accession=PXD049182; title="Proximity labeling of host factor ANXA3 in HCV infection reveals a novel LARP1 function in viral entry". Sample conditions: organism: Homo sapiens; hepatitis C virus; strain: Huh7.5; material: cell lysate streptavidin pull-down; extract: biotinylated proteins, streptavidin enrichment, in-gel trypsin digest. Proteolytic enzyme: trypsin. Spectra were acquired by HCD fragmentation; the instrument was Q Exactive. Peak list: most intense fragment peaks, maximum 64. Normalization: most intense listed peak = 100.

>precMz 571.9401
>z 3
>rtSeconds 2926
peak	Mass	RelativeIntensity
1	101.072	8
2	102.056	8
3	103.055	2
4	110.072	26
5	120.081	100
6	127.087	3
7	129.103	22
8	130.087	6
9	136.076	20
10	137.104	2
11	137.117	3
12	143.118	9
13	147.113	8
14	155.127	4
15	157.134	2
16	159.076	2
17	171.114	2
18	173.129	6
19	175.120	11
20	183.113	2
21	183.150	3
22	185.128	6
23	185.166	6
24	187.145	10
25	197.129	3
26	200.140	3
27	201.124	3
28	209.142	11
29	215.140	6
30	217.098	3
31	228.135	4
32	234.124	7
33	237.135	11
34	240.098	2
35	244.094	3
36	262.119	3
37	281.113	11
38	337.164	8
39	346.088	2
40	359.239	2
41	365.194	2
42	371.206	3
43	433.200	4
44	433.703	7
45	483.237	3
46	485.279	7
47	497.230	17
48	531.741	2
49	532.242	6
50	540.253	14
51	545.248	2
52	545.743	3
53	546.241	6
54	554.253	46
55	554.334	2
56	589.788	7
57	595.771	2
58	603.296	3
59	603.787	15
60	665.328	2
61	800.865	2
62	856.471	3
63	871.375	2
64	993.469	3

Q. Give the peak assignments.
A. immonium Q (101.072), immonium H (110.072), immonium F (120.081), int. VQ-CO (200.140), a(2)+ (209.142), int. VQ (228.135), int. NF-CO (234.124), b(2)+ (237.135), int. DQ (244.094), int. NF (262.119), y(2)+ (281.113), b(3)+ (365.194), b(7)++ (433.200), b(8)++ (497.230), b(9)-H2O++ (545.248), b(9)-NH3++ (545.743), b(9)++ (554.253), b(5)+ (603.296), b(10)++ (603.787)

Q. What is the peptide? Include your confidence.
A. {"HVQTHFDQNVLNFD": 0.99}

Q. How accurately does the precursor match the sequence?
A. The error is +4.5 ppm relative to the theoretical m/z of 571.9375.